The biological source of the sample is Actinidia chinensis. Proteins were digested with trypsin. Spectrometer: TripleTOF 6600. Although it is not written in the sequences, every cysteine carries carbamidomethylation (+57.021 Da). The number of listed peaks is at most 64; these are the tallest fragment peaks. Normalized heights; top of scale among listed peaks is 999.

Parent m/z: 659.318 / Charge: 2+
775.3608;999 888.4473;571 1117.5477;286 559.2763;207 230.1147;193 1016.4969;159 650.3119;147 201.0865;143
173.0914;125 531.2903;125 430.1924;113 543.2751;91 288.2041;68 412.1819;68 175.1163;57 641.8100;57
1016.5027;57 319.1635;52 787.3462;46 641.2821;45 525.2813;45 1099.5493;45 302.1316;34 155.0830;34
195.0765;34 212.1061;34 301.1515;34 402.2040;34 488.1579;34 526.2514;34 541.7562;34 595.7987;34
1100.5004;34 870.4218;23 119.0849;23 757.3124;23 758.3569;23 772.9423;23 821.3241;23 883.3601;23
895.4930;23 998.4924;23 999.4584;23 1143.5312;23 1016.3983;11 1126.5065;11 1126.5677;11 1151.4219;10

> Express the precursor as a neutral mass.
Using (m/z − 1.00728) × 2, the mass is 1316.621 Da.

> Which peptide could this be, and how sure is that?
#1 AETQIDENEIR - 0.99

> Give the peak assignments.
173.0914 a2, 175.1163 y1, 201.0865 b2, 230.1147 internal TQ, 288.2041 y2, 302.1316 b3, 412.1819 b4-18, 430.1924 b4, 526.2514 b5-17, 531.2903 y4, 543.2751 b5, 559.2763 y9^2+, 641.2821 b6-17, 650.3119 parent-18^2+, 775.3608 y6, 787.3462 b7, 870.4218 y7-18, 888.4473 y7, 998.4924 y8-18, 999.4584 y8-17, 1016.5027 y8, 1099.5493 y9-18, 1100.5004 y9-17, 1117.5477 y9, 1126.5065 b10-17, 1143.5312 b10

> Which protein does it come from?
Ribonuclease P protein subunit p25-like protein (CEY00_Acc23531, A0A2R6PZH2), residues 12 to 22.